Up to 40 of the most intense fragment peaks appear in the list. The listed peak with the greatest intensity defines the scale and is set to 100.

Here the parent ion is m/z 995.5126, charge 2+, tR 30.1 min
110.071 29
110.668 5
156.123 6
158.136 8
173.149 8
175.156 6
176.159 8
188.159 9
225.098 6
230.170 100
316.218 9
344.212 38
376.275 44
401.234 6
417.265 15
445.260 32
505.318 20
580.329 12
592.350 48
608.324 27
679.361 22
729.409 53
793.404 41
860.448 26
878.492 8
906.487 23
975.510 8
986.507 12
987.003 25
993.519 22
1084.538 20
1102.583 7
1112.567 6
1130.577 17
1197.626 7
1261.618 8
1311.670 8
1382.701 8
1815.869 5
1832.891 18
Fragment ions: 376.275 y1 +K(tmt), 505.318 y2 +E, 592.350 y3 +S, 729.409 y4 +H, 860.448 y5 +M, 1084.538 y7 +SH, 1197.626 y8 +L, 1311.670 y9 +N, 1382.701 y10 +A, 344.212 b1 +(tmt)-N, 445.260 b2 +T, 608.324 b3 +Y, 679.361 b4 +A, 793.404 b5 +N, 906.487 b6 +L, 993.519 b7 +S, 1130.577 b8 +H, 1261.618 b9 +M, 975.510 b7-H2O, 1112.567 b8-H2O, 316.218 a1, 417.265 a2, 580.329 a3, 878.492 a6, 1102.583 a8, 986.507 p-H2O²⁺, 987.003 p-NH3²⁺, 225.098 int. SH, 110.071 imm H, 230.170 intact tag
Candidate: (tmt)-NTYANLSHMHSEK(tmt)
ID confidence: very high, 99%
Mods: a TMT 6/10/11-plex tag on the N-terminus and a TMT 6/10/11-plex tag on K13
Molecular formula: C80[13C]8H138N22[15N]2O26S
Monoisotopic mass: 1989.0144 Da
Explained intensity: 90%
Bond coverage: 12 of 12
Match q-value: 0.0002
From protein: Hemoglobin subunit epsilon 1 (HBE1, A0A669DNM1)
Residues: 84-96
Taxon: Oreochromis niloticus
Residues the ladder does not order: none

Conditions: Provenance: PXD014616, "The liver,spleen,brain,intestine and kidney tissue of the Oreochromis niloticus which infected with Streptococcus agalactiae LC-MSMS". Origin (species): Oreochromis niloticus niloticus. Sample details: fraction: 10. Digested with trypsin. Instrument: Q Exactive (fragmentation by HCD).